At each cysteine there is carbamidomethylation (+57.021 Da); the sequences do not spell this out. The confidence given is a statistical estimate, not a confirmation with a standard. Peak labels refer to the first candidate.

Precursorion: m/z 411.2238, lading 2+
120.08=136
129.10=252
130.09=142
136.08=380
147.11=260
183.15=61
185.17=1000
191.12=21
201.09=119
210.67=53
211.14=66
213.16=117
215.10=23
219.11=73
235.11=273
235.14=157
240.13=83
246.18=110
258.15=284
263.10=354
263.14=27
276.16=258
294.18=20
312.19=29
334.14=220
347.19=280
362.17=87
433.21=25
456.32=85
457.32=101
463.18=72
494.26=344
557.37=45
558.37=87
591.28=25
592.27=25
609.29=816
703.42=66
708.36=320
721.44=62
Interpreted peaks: y1 = 147.11; y2 = 276.16; y3 = 347.19; y4 = 494.26; y5 = 609.29; y6 = 708.36; b2 = 213.16; y1-H2O = 129.10; y1-NH3 = 130.09; y2-H2O = 258.15; y5-H2O = 591.28; a2 = 185.17; internal FA-CO = 191.12; internal AE = 201.09; internal VD = 215.10; internal FA = 219.11; internal DF-CO = 235.11; internal DF = 263.10; internal DFA = 334.14; internal VDF = 362.17; internal VDFA = 433.21; internal DFAE = 463.18; immonium F = 120.08
Peptide: LVDFAEK
Confidence: confident, 99%
Mods: none; Formula: C38H60N8O12; Error: -0.0 ppm; Cleavages seen: 6 of 6; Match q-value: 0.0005; Organism: Clostridioides difficile

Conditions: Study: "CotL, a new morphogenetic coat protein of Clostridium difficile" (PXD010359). Derived from Clostridioides difficile 630. Recorded for this sample: strain: 630; material: spores; extract: total spore proteins, urea 8 M. Protease used: trypsin. The fragmentation method was HCD, and the measurements were made on Q Exactive HF.